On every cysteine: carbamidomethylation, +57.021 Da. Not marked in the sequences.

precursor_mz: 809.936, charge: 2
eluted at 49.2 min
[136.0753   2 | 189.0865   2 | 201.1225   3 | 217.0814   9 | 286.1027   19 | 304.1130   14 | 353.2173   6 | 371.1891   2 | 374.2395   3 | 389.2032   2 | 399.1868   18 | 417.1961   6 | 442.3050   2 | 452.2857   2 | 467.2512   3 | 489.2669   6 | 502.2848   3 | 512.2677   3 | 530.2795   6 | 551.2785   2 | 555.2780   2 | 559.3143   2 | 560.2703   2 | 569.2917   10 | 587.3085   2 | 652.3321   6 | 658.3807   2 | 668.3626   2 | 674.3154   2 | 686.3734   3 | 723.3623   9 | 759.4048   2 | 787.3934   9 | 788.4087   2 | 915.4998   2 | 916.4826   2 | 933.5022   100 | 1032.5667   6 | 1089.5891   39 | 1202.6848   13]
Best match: SESLLGVPIAYDNIK
Reliability: confident
Not ruled out: none
Modifications: none
Calculated mass: 1617.8614 Da
Bond coverage: 10 of 14
Source protein: DNA-directed RNA polymerase I subunit RPA43 (POLR1F, Q3B726)
Organism: Homo sapiens
Residues the ladder does not order: S1-E2, P8-I9, N13-K15
Peak identities: 374.2395 = y3 | 489.2669 = y4 | 652.3321 = y5 | 723.3623 = y6 | 933.5022 = y8 | 467.2512 = y8++ | 1032.5667 = y9 | 1089.5891 = y10 | 1202.6848 = y11 | 658.3807 = y12++ | 217.0814 = b2 | 304.1130 = b3 | 417.1961 = b4 | 530.2795 = b5 | 587.3085 = b6 | 686.3734 = b7 | 915.4998 = y8-H2O | 916.4826 = y8-NH3 | 286.1027 = b3-H2O | 399.1868 = b4-H2O | 512.2677 = b5-H2O | 569.2917 = b6-H2O | 668.3626 = b7-H2O | 189.0865 = a2 | 389.2032 = a4 | 502.2848 = a5 | 201.1225 = internal SL | 560.2703 = internal PIAYD | 674.3154 = internal PIAYDN | 136.0753 = imm(Y)

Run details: Material from Homo sapiens was analysed. Fragmentation type: HCD.